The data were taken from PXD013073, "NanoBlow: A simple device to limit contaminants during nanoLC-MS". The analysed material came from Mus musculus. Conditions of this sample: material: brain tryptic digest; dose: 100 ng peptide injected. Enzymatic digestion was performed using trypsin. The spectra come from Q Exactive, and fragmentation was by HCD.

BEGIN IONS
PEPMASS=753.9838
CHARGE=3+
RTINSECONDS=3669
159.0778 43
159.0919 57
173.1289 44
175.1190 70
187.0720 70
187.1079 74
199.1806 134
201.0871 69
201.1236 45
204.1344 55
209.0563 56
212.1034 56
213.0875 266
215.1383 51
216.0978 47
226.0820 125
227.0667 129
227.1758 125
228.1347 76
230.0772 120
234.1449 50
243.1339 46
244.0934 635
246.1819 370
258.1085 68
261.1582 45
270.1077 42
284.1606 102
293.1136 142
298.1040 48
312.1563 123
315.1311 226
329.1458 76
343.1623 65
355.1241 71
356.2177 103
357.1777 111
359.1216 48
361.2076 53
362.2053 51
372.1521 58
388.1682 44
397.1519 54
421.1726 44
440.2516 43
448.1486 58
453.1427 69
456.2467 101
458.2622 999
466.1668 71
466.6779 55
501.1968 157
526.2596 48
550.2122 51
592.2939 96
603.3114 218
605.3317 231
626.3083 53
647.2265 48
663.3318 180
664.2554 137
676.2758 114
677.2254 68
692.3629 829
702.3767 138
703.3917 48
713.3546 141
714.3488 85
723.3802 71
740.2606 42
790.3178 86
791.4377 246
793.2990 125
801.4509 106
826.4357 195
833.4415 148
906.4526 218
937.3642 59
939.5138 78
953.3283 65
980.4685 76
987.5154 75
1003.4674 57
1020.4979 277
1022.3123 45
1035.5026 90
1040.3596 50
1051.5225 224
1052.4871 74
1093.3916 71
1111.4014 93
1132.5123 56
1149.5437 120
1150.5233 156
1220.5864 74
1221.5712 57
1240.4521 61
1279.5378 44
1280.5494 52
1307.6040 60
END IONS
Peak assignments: 246.1819 = y2; 361.2076 = y3; 458.2622 = y4; 605.3317 = y5; 692.3629 = y6; 791.4377 = y7; 906.4526 = y8; 1020.4979 = y9; 1149.5437 = y10; 1220.5864 = y11; 1307.6040 = y12; 244.0934 = b2; 315.1311 = b3; 372.1521 = b4; 501.1968 = b5; 664.2554 = b6; 793.2990 = b7; 953.3283 = b8; 1040.3596 = b9; 1111.4014 = b10; 1240.4521 = b11; 440.2516 = y4-18; 1003.4674 = y9-17; 1132.5123 = y10-17; 790.3178 = y14-17^2; 226.0820 = b2-18; 227.0667 = b2-17; 298.1040 = b3-17; 355.1241 = b4-17; 647.2265 = b6-17; 1093.3916 = b10-18; 216.0978 = a2; 159.0778 = SA internal; 187.1079 = VS internal; 201.0871 = AE internal; 213.0875 = PD internal; 230.0772 = ND internal; 258.1085 = AGE internal; 293.1136 = EY internal; 312.1563 = PDV internal; 329.1458 = NDV internal; 359.1216 = END internal; 421.1726 = AGEY internal; 448.1486 = EC[Carbamidomethyl]SA internal; 453.1427 = YEC[Carbamidomethyl] internal
Peptide matches:
1. DQAGEYEC[Carbamidomethyl]SAENDVSFPDVK (99%)
Mods: carbamidomethylation on C8; Chemical formula: C94H138N24O39S; Mass error: +1.0 ppm; Share of listed intensity explained: 61%; Backbone bonds with an ion: 17 of 19; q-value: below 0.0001; Taxon: Mus musculus; Measured neutral mass: 2258.930 Da; Order not fixed by the main ion series: D1-Q2, V19-K20
Likely also present: ADIGVAM[Oxidation]GIAGSDVSK/2 at m/z 753.88, with 187.0720 = b2; 234.1449 = y2; 357.1777 = b4; 456.2467 = b5; 592.2939 = y6; 663.3318 = y7; 833.4415 = y9; 980.4685 = y10